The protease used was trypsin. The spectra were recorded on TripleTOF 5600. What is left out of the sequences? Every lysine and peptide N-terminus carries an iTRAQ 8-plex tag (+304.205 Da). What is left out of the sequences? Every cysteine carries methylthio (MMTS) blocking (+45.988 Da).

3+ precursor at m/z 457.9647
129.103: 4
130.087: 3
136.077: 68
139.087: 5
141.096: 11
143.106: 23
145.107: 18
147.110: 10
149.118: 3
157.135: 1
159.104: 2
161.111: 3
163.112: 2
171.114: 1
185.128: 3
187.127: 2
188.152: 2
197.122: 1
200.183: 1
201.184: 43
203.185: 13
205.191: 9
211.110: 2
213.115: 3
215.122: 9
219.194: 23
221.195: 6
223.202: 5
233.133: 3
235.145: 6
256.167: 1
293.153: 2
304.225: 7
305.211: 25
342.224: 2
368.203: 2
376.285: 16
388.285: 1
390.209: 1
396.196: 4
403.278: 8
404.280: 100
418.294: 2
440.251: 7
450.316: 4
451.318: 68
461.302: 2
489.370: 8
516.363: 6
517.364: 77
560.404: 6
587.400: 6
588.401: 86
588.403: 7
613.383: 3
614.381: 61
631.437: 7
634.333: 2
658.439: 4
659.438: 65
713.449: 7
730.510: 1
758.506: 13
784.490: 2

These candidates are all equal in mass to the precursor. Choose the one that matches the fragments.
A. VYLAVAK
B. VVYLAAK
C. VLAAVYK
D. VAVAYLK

Candidate C. Matches among the b and y ions: 3 for A, 2 for B, 9 for C and 2 for D.

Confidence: near certain
Fragment ions: 136.077 is immonium Y, 157.135 is internal-LA-CO, 171.114 is internal-AV, 185.128 is internal-LA, 256.167 is internal-LAA, 305.211 is cleaved tag, 376.285 is a1, 404.280 is b1, 451.318 is y1, 489.370 is a2, 517.364 is b2, 560.404 is a3, 588.403 is b3, 614.381 is y2, 659.438 is b4, 713.449 is y3, 730.510 is a5, 758.506 is b5, 784.490 is y4